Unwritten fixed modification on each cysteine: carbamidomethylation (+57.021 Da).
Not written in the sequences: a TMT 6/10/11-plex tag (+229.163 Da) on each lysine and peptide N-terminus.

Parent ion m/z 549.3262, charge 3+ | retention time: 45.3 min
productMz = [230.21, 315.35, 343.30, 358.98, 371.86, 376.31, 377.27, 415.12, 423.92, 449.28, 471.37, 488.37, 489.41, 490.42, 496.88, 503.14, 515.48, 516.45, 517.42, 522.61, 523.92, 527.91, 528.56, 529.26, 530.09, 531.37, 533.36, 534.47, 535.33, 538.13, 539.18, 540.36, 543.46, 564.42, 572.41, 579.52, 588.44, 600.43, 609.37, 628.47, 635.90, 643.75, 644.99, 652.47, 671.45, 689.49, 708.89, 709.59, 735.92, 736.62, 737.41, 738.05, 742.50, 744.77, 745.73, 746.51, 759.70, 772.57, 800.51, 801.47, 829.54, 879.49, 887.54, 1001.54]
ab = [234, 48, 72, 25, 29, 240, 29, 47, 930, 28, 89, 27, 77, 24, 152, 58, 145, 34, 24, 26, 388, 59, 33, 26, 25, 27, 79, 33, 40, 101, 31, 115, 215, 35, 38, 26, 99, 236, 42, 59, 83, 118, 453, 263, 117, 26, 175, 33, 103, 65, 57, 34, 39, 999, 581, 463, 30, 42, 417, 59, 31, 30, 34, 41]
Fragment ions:
315.35: a1
343.30: b1
376.31: y1
377.27: y1 iso1
423.92: y5^2
471.37: b2
488.37: y6^2
523.92: y7^2
543.46: parent-H2O^3
572.41: a3
588.44: y8^2
600.43: b3
628.47: y3-NH3
635.90: b9^2
652.47: y9^2
671.45: b4
742.50: y4-NH3
759.70: y4
800.51: b5
801.47: b5 iso1
887.54: b6
1001.54: b7
What it could be:
1) LQEAESNLRK, probability 0.99
PTMs: only the fixed ones
Molecular formula: C65[13C]8H126N18[15N]2O22
Calculated monoisotopic mass: 1644.9565 Da
Explained intensity: 43%
From protein: Rho GTPase-activating protein 45 (ARHGAP45, Q92619)

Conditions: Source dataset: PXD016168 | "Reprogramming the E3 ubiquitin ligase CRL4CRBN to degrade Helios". Organism(s): Homo sapiens. The sample: run type: fraction series; strain: Jurkat; material: cells; health: T-cell acute lymphoblastic leukemia cell line; time: 4 hours; tmt channels: vehicle (DMSO) x3, ALV1 1 µM, ALV2 1 µM; fraction: 22. Enzyme: trypsin. Setup: Orbitrap Fusion Lumos, CID. Low-resolution MS/MS; allow 0.5 m/z on fragment masses.